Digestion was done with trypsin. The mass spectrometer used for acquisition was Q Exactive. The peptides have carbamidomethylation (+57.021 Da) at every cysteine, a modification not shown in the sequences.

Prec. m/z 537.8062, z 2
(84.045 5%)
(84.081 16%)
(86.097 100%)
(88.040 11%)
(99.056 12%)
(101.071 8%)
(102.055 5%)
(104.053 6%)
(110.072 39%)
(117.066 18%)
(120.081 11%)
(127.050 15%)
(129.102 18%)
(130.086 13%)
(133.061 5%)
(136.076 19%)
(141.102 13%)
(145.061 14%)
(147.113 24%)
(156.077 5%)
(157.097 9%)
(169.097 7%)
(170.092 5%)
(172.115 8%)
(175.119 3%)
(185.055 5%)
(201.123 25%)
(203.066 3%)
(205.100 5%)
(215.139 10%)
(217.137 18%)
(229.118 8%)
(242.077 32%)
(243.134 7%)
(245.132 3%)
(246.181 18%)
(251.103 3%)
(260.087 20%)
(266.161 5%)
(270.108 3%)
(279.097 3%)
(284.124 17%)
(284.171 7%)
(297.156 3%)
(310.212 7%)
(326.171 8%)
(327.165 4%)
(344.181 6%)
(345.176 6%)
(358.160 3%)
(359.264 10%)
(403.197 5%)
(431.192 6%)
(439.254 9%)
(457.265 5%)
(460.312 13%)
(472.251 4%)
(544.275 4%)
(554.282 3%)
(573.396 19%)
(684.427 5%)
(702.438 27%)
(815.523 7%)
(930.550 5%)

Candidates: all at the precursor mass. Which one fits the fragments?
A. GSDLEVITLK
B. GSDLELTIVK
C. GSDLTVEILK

The peptide is GSDLELTIVK (B). Tally of matched b and y ions: 7 for A, 10 for B and 6 for C.

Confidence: 0.99
Interpreted peaks: {"84.045": "imm. E-H2O", "84.081": "imm. K-NH3", "86.097": "imm. L/I", "88.040": "imm. D", "102.055": "imm. E", "117.066": "a2", "127.050": "b2-H2O", "129.102": "y1-H2O", "130.086": "y1-NH3", "145.061": "b2", "147.113": "y1", "185.055": "int(SD-H2O)", "201.123": "int(DL-CO)", "203.066": "int(SD)", "215.139": "int(LT)", "229.118": "int(DL)", "242.077": "b3-H2O", "243.134": "int(LE)", "246.181": "y2", "260.087": "b3", "326.171": "int(ELT-H2O)", "344.181": "int(ELT)", "358.160": "int(DLE)", "359.264": "y3", "457.265": "y8-NH3²⁺", "460.312": "y4", "573.396": "y5", "684.427": "y6-H2O", "702.438": "y6", "815.523": "y7", "930.550": "y8"}